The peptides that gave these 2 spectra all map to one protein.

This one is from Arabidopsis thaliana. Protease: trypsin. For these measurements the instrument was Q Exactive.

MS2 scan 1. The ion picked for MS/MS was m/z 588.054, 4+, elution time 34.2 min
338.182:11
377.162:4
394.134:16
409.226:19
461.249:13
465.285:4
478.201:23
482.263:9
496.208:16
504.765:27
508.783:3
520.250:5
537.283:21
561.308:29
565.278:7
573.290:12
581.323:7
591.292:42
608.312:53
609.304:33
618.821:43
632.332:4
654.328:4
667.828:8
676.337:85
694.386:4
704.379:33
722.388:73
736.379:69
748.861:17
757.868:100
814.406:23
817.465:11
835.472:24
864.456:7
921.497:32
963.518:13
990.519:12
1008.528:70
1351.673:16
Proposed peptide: EQHTLIIYDDLSK[+57.0215]QAQAYR, 0.90
What each peak is:
y2 338.182
b3-18 377.162
y3 409.226
y7^2 461.249
int(HTLI) 465.285
b4-18 478.201
b4 496.208
y8^2 504.765
y4-17 520.250
y4 537.283
y9^2 561.308
b5-18 591.292
y5 608.312
b5 609.304
y10^2 618.821
y11-17^2 667.828
y11^2 676.337
b6-18 704.379
b6 722.388
y6 736.379
y12-18^2 748.861
y12^2 757.868
y13^2 814.406
b7-18 817.465
b7 835.472
y7 921.497
y8-18 990.519
y8 1008.528
y11 1351.673

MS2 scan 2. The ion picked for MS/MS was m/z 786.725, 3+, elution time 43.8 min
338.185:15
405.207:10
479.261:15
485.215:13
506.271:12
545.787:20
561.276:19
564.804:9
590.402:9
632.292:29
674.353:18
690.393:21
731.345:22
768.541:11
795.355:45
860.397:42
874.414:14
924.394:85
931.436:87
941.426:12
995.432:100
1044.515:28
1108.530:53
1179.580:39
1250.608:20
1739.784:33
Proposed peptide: TLQYLAPYTGAALAEYFM[+15.9949]YR, 0.99
What each peak is:
y2 338.185
y3 485.215
b4 506.271
y4 632.292
b6 690.393
y5 795.355
y6-64 860.397
y6 924.394
y7-64 931.436
y7 995.432
y8 1108.530
y9 1179.580
y10 1250.608
y15 1739.784

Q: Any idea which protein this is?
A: ATP synthase subunit alpha, chloroplastic (atpA, P56757).

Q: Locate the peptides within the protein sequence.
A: TLQYLAPYTGAALAEYFMYR (234-253), EQHTLIIYDDLSKQAQAYR (254-272).

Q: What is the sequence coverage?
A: Covered residues: 39/507 (8%).